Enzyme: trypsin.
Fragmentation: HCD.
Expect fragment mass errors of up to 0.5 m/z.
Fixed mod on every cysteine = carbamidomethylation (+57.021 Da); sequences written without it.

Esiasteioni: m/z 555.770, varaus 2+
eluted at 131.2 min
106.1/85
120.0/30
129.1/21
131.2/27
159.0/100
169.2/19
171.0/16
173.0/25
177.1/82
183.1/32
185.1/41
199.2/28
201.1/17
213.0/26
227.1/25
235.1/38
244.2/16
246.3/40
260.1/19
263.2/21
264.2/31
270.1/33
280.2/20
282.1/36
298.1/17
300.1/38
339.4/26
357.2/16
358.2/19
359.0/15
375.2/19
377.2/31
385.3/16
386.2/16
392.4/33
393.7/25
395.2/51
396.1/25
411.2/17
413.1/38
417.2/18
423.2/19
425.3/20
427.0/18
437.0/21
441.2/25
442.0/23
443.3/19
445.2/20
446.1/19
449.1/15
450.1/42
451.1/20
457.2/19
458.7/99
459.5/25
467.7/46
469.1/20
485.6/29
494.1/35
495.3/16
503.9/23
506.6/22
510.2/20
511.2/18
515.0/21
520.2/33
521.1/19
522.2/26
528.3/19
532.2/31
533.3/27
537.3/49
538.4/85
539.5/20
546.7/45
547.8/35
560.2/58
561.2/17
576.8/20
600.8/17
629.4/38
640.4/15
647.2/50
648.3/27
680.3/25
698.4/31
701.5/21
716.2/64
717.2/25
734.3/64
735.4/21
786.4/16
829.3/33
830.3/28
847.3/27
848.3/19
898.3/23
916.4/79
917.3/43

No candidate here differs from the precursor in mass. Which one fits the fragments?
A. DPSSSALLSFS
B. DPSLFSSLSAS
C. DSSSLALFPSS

Answer: B, DPSLFSSLSAS.

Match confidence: 0.99
Peak identities:
- y1, 106.1
- y2, 177.1
- b7, 734.3
- b5, 560.2
- b4-H2O, 395.2
- b6, 647.2
- p-H2O 2+, 546.7
- a2, 185.1
- b4, 413.1
- b3, 300.1
- b3-H2O, 282.1
- y7, 698.4
- y3, 264.2
- y4, 377.2
- imm. F, 120.0
- b6 isotope, 648.3
- b8, 847.3
- b2, 213.0
- y9, 898.3
- b7 isotope, 735.4
- b5 isotope, 561.2